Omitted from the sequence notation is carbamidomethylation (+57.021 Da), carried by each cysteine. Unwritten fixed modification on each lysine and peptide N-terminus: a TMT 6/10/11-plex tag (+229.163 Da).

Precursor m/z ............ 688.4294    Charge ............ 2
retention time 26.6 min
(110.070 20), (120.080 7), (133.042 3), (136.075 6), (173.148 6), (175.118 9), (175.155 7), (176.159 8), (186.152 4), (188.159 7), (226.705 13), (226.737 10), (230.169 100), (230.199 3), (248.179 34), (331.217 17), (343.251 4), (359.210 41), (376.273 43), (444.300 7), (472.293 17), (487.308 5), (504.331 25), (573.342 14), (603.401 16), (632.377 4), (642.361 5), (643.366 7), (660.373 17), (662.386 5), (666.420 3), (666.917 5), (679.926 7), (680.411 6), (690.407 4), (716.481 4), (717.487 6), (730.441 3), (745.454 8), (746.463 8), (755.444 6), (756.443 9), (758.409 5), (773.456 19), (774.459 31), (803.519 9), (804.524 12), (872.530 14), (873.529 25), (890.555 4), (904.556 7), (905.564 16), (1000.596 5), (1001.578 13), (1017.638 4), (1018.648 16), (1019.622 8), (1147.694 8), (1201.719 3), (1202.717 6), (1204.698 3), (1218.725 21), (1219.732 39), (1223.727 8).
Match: ELTSLVQK [99%]
PTMs: only the fixed ones
Molecular formula: C56[13C]8H112N12[15N]2O18
Precursor mass error: -3.3 ppm
Explained intensity: 48%
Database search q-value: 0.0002
Precursor neutral mass: 1374.844 Da
Order not shown by the fragments: none
Fragment assignments:
- whole tag, 230.169
- y1, 376.273
- b1, 359.210
- y2, 504.331
- b5, 773.456
- b2, 472.293
- b4, 660.373
- a1, 331.217
- y3, 603.401
- b6, 872.530
- b3, 573.342
- y5, 803.519
- a5, 745.454
- y6, 904.556
- a2, 444.300
- b5-H2O, 755.444
- b4-H2O, 642.361
- b7, 1000.596
- y2-NH3, 487.308
- y4, 716.481
- a4, 632.377
- y7, 1017.638

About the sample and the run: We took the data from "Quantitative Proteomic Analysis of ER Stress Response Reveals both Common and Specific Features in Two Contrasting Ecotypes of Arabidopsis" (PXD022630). The specimen is from Arabidopsis thaliana. Recorded for this sample: material: whole seedlings. The peptides result from digestion with trypsin. Fragmentation by HCD; spectra measured on Q Exactive.